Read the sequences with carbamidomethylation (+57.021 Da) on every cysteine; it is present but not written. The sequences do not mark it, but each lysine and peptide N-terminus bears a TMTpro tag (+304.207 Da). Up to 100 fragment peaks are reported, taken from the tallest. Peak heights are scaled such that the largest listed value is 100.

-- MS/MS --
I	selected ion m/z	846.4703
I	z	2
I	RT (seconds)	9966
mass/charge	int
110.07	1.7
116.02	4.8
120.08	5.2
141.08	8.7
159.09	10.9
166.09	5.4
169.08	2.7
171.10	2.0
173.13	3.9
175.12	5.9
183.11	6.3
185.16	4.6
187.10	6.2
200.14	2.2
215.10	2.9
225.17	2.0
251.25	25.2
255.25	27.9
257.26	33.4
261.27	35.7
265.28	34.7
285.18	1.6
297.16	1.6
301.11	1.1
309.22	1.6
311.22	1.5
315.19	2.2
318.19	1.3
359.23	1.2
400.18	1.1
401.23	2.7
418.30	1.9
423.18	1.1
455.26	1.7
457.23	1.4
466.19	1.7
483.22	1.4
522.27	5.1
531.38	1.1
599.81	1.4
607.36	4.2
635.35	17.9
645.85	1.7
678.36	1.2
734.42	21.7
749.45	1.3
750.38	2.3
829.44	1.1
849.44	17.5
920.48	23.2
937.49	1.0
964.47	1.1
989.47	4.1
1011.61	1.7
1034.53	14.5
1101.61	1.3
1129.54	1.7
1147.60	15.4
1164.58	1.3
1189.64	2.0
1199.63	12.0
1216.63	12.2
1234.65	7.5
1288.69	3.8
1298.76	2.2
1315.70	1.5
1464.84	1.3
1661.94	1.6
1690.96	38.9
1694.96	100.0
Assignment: GCIVDANLSVLNL (prob. 99%)
Formula: C67[13C]7H127N17[15N]2O23S
Calculated monoisotopic mass: 1690.9248 Da
Cleavages seen: 9 of 12
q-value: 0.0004
Neutral mass: 1690.926 Da
Peak identities: y3 +LNL = 359.23, b2 +GC = 522.27, b3 +I = 635.35, b4 +V = 734.42, b5 +D = 849.44, b6 +A = 920.48, b7 +N = 1034.53, b8 +L = 1147.60, b9 +S = 1234.65, b9-H2O = 1216.63, b10-H2O = 1315.70, a3 = 607.36, int(DAN) = 301.11, int(VDAN) = 400.18

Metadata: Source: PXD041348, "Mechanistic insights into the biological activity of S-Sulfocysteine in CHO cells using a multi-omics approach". The sample analysed here came from Cricetulus griseus. Conditions of this sample: run type: fraction series; strain: CHO-K1 GS; material: cells; extract: tryptic peptides, high pH reversed-phase fraction; fraction: fraction 3. The proteins had been digested by trypsin. Which instrument? timsTOF Pro.